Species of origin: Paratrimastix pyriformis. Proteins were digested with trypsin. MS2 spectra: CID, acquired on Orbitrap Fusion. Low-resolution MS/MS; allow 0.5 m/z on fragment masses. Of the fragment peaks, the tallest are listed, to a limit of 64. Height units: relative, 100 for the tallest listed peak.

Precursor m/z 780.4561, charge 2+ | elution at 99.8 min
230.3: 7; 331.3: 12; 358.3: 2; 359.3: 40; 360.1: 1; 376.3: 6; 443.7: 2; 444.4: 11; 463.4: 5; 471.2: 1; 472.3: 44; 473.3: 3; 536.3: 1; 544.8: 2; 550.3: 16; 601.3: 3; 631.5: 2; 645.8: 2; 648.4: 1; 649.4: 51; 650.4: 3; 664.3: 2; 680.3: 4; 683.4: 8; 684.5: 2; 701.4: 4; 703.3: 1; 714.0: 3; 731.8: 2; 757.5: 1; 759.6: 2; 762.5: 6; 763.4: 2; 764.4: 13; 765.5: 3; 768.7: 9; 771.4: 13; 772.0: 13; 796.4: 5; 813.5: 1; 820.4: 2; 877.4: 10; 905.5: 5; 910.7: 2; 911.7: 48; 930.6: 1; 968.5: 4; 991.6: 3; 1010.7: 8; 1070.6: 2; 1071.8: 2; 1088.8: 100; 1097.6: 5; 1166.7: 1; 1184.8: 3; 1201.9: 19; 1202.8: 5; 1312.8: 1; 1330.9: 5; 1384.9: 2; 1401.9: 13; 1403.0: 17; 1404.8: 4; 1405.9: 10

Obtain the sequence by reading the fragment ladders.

Precursor: m/z 780.4561; charge: 2+; neutral mass: 1558.898 Da.

y ladder, read from the C-terminal end, beginning with water plus a proton (19.018):
y1 376.3: +357.3 = K(+229.16)
y2 463.4: +87.1 = S
y3 550.3: +86.9 = S
y4 649.4: +99.1 = V
y5 764.4: +115.0 = D
y6 877.4: +113.0 = L/I
y7 991.6: +114.2 = N
y8 1088.8: +97.2 = P
y9 1201.9: +113.1 = L/I
Delta (MH+ - last y): 358.0 = E with the terminal +229.16

b ladder (N-terminus first), start = proton (1.007):
b1 359.3: +358.3 = E with the terminal +229.16
b2 472.3: +113.0 = L/I
b4 683.4: +211.1 = a mass that would fit N + P
b5 796.4: +113.0 = L/I
b6 911.7: +115.3 = D
b7 1010.7: +99.0 = V
b8 1097.6: +86.9 = S
Whole peptide (MH+, less water) minus the last b ion: 444.3 = a mass that would fit K(+229.16) + S

Matched to [TMT6plex]-ELPNLDVSSK[TMT6plex], 1558.897 Da calc. The ladders do not distinguish L from I.

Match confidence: near certain, 99%
Fragment annotation:
  331.3 a1+
  359.3 b1+
  360.1 b1+ isotope
  376.3 y1+
  444.4 a2+
  463.4 y2+
  472.3 b2+
  473.3 b2+ isotope
  550.3 y3+
  601.3 y9++
  649.4 y4+
  650.4 y4+ isotope
  683.4 b4+
  684.5 b4+ isotope
  764.4 y5+
  765.5 y5+ isotope
  771.4 p-H2O++
  796.4 b5+
  877.4 y6+
  911.7 b6+
  991.6 y7+
  1010.7 b7+
  1088.8 y8+
  1097.6 b8+
  1201.9 y9+
  1202.8 y9+ isotope